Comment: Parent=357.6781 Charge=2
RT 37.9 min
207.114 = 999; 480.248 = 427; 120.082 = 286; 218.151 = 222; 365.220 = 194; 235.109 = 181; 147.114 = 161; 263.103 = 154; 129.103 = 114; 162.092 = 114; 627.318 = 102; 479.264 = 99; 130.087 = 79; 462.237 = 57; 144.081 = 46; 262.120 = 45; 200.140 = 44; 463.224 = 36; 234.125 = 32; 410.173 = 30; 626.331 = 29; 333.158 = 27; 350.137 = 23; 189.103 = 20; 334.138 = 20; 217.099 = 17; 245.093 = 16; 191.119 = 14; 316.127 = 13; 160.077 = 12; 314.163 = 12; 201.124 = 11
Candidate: SFN[Deamidated]FAK
How sure: 99%
Modifications: deamidation on N3 | Elemental formula: C34H47N7O10 | Mass error: +4.5 ppm | Explained intensity: 87% | Cleavages seen: 5 of 5 | Precursor neutral mass: 713.342 Da | Order not shown by the fragments: none
Ion assignments: 147.114 = y(1), 218.151 = y(2), 365.220 = y(3), 480.248 = y(4), 627.318 = y(5), 314.163 = y(5)++, 235.109 = b(2), 350.137 = b(3), 129.103 = y(1)-H2O, 130.087 = y(1)-NH3, 200.140 = y(2)-H2O, 201.124 = y(2)-NH3, 462.237 = y(4)-H2O, 463.224 = y(4)-NH3, 217.099 = b(2)-H2O, 207.114 = a(2), 263.103 = FN[Deamidated] internal, 410.173 = FN[Deamidated]F internal, 120.082 = Imm-F

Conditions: The biological source of the sample is Homo sapiens. Digestion: trypsin. The experiment used HCD for fragmentation.